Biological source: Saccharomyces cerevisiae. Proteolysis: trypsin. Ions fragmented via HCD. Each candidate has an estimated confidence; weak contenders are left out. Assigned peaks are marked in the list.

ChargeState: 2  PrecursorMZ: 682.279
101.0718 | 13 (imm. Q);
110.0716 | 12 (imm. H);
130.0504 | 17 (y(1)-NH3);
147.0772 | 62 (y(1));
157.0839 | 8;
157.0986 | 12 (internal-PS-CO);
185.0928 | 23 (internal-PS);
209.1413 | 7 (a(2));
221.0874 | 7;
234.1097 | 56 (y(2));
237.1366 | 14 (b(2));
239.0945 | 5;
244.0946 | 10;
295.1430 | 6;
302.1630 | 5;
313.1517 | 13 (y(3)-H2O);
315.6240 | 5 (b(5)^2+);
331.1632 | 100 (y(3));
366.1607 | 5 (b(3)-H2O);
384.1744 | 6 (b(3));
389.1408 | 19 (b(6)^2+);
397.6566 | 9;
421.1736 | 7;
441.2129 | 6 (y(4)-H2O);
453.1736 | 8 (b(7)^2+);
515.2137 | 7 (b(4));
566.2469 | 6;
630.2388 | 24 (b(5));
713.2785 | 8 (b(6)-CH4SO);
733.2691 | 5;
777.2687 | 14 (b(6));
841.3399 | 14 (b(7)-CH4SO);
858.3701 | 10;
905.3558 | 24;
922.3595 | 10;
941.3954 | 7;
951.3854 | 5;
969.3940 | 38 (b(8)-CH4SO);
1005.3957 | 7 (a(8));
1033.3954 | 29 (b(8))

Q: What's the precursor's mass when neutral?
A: Subtract 1.00728 from the m/z and multiply the result by 2: 1362.543 Da.

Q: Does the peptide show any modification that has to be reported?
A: Yes. Modification entry: oxidation on M3 and oxidation on M6.

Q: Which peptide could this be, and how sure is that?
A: HVM[Oxidation]MDM[Oxidation]QQPSQ - 95%

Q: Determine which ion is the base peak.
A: m/z 331.1632 corresponds to y(3), i.e. the last 3 residues (PSQ), charge 1+.

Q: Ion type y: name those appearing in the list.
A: y1, y2 and y3.

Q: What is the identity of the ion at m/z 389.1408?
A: The peak at m/z 389.1408 is assigned to b(6)^2+, which represents the first 6 residues (HVMMDM), charge 2+.

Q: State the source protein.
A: Small ribosomal subunit protein uS17m (MRPS17, Q03246), residues 227 to 237.